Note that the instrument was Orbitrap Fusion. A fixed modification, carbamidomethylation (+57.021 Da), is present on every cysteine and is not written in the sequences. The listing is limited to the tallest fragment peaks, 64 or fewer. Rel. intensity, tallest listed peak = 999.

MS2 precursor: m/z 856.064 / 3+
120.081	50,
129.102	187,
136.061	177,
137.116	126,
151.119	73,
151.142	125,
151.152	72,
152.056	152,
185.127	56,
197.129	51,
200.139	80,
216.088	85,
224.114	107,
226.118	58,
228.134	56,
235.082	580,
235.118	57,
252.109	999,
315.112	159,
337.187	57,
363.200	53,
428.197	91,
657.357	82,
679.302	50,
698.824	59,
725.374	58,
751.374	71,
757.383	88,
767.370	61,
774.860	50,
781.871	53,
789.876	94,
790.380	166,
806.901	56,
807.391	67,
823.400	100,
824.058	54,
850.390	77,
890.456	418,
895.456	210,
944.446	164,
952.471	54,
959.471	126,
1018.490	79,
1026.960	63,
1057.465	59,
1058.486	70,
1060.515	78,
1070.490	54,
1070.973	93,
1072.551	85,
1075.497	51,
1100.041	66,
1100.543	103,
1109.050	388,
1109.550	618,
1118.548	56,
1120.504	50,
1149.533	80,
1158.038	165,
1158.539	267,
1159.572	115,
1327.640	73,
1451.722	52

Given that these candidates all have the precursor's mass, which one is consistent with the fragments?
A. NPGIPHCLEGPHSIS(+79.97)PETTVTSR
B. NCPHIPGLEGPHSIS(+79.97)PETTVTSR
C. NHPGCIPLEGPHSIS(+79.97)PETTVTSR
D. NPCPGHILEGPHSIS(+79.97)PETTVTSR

C.

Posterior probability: 99%
Labelled peaks:
ion	m/z
a2	224.11
b2-NH3	235.08
internal HP	235.12
b2	252.11
internal PGC	315.11
y3	363.20
internal PGCI	428.20
b6	679.30
b13²⁺	698.82
y14²⁺	774.86
b15-H3PO4²⁺	789.88
y15-H3PO4²⁺	790.38
p-H3PO4³⁺	823.40
p-NH3³⁺	850.39
y8	890.46
y17-H3PO4²⁺	895.46
y17²⁺	944.45
y9-H3PO4	959.47
b9	1018.49
y9	1057.47
b10-NH3	1058.49
y20-H3PO4²⁺	1060.52
y10-H3PO4	1072.55
b10	1075.50
y21-H3PO4²⁺	1109.05
y21-H3PO4²⁺ 13C	1109.55
y21-NH3²⁺	1149.53
y21²⁺	1158.04
y21²⁺ 13C	1158.54
y11-H3PO4	1159.57